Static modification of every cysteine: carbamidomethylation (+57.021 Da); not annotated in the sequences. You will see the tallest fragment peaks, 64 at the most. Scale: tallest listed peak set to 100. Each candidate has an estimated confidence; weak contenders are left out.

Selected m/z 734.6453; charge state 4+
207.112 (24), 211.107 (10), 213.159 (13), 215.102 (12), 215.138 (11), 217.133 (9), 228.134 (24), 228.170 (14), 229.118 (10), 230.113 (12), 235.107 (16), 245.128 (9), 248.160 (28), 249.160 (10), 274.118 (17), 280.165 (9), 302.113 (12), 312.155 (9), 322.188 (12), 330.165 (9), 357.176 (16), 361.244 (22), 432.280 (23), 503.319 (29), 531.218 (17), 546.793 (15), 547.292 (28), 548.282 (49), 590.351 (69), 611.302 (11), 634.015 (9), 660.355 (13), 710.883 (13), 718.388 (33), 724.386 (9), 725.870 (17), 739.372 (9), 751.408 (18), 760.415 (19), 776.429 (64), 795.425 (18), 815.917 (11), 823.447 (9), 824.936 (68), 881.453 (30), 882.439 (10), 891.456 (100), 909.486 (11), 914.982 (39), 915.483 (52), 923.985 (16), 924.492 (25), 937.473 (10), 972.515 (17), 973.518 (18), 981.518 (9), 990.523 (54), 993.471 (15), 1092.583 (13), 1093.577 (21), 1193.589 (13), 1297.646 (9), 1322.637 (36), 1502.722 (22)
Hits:
1. VVKPFTDANPHITVEPTVVDWSAALTK - confident, 99%
Molecular formula: C135H211N33O40; Precursor mass error: +1.0 ppm; Intensity explained: 60%; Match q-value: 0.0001; Protein: Extracellular solute-binding protein family 1 (Cthe_1020, A3DE73); Protein positions: 70-96; Organism: Acetivibrio thermocellus; Residues the ladder does not order: V1-N9, P10-I12, P16-T17, T26-K27
Peak identities:
  248.16 y2
  361.24 y3
  432.28 y4
  503.32 y5
  590.35 y6
  776.43 y7
  891.46 y8
  990.52 y9
  972.52 b9
  660.36 b12^2
  710.88 b13^2
  760.42 b14^2
  824.94 b15^2
  923.99 b17^2
  973.52 b18^2
  751.41 b14-H2O^2
  914.98 b17-H2O^2
  211.11 internal VE-H2O
  215.10 internal VD
  215.14 internal IT
  217.13 internal PF-CO
  228.17 internal VK
  229.12 internal VE
  230.11 internal SAA
  245.13 internal PF
  274.12 internal WS
  302.11 internal DW
  312.16 internal TVE-H2O
  330.17 internal TVE
  915.48 b17-H2O^2 13C
  924.49 b17^2 13C

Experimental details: Experimental condition: organism: SEM1b microbial consortium (Ruminiclostridium thermocellum, Coprothermobacter proteolyticus, Methanothermobacter thermautotrophicus and others); material: cells from culture; medium: spruce cellulose medium; time: 18 h. Protease for the digest: trypsin. The instrument was Q Exactive, and the fragmentation method was HCD.